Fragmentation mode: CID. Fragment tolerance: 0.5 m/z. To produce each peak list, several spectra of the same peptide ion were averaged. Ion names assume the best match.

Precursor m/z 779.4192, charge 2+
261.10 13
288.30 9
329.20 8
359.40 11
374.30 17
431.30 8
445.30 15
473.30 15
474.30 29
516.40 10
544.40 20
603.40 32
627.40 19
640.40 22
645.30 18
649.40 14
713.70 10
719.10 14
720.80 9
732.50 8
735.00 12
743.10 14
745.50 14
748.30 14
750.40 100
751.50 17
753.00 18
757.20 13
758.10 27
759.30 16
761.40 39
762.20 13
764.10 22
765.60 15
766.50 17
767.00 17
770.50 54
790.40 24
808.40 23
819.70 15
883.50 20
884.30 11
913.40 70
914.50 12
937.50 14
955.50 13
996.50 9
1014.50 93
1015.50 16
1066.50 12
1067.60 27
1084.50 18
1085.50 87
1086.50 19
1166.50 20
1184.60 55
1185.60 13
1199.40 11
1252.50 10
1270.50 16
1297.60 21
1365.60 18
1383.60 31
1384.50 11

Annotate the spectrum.
288.30	y2
474.30	y4
603.40	y5
750.40	y6
913.40	y7
1014.50	y8
1085.50	y9
1184.60	y10
1297.60	y11
649.40	y11²⁺
261.10	b2
374.30	b3
473.30	b4
544.40	b5
645.30	b6
808.40	b7
955.50	b8
1084.50	b9
1270.50	b11
1383.60	b12
996.50	y8-H2O
627.40	b6-H2O
790.40	b7-H2O
937.50	b8-H2O
1066.50	b9-H2O
1365.60	b12-H2O
445.30	a4
516.40	a5
770.50	prec-H2O²⁺
751.50	y6 iso1
914.50	y7 iso1
1015.50	y8 iso1
1086.50	y9 iso1
1185.60	y10 iso1
1384.50	b12 iso1

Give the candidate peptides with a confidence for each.
FLIVATYFEDAIR (99%)

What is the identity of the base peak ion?
What appears at m/z 750.40 is y6, namely the last 6 residues (FEDAIR), charge 1+.

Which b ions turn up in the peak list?
b2, b3, b4, b5, b6, b7, b8, b9, b11 and b12.

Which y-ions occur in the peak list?
y2, y4, y5, y6, y7, y8, y9, y10 and y11.